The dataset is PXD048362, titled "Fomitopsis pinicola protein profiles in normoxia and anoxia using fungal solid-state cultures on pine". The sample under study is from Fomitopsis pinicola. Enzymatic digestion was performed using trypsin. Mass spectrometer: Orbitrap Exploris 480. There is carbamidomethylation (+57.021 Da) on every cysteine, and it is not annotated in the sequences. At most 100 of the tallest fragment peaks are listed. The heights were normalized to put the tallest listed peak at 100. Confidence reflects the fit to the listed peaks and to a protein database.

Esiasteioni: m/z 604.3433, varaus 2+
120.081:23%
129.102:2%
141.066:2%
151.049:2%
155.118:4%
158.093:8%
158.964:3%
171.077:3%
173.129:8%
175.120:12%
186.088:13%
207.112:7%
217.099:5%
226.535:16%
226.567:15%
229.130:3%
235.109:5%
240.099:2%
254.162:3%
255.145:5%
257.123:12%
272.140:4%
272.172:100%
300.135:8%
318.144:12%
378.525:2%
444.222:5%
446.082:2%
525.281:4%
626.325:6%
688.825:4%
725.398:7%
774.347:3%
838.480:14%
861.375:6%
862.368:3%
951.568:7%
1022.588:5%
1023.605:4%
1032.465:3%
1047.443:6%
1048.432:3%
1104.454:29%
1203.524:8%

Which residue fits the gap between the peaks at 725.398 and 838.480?
The match is leucine or isoleucine (L/I): gap 113.082, residue mass 113.084.

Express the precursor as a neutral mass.
Taking the proton mass 1.00728 off the m/z and then multiplying by 2 gives 1206.672 Da.

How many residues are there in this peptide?
The peptide has 12 residues.

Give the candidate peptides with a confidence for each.
NAAILVTHSGPK
Posterior probability: 0.99

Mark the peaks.
129.102 [y1-H2O] | 158.093 [a2] | 186.088 [b2] | 229.130 [a3] | 240.099 [b3-NH3] | 257.123 [b3] | 525.281 [y5] | 626.325 [y6] | 725.398 [y7] | 838.480 [y8] | 951.568 [y9] | 1022.588 [y10]

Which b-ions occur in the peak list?
b2 and b3.

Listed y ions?
y5, y6, y7, y8, y9 and y10.

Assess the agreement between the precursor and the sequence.
Theoretical m/z = 604.3433, thus error = 0.0 ppm.